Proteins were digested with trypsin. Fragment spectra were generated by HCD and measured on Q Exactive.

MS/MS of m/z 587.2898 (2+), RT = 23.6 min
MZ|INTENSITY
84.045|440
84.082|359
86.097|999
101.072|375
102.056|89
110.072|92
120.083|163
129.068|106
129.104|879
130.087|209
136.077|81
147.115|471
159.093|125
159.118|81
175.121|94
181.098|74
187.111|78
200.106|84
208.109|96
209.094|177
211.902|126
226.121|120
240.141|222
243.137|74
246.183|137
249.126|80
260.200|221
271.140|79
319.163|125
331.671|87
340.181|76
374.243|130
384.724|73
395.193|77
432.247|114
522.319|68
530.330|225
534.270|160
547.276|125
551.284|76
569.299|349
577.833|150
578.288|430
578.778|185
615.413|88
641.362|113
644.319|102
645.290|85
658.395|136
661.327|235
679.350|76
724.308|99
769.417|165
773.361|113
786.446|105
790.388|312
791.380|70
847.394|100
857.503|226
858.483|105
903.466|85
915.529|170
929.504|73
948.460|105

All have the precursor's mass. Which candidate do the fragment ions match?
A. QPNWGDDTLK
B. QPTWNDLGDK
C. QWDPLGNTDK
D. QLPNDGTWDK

QPTWNDLGDK, choice B. Matching the b and y ions to the spectrum gives 4 for A, 8 for B, 1 for C and 1 for D.

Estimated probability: 99%
Explained peaks: 86.097 (Imm-L/I), 129.104 (y1-H2O+), 147.115 (y1+), 84.045 (Imm-Q-NH3), 578.288 (precursor-H2O++), 101.072 (a1+), 84.082 (Imm-K-NH3), 661.327 (y6+), 130.087 (y1-NH3+), 578.778 (precursor-NH3++), 209.094 (b2-NH3+), 547.276 (y5+), 319.163 (y3+), 159.093 (Imm-W), 226.121 (b2+), 432.247 (y4+), 948.460 (y8+), 847.394 (y7+), 724.308 (b6-H2O+), 208.109 (b2-H2O+)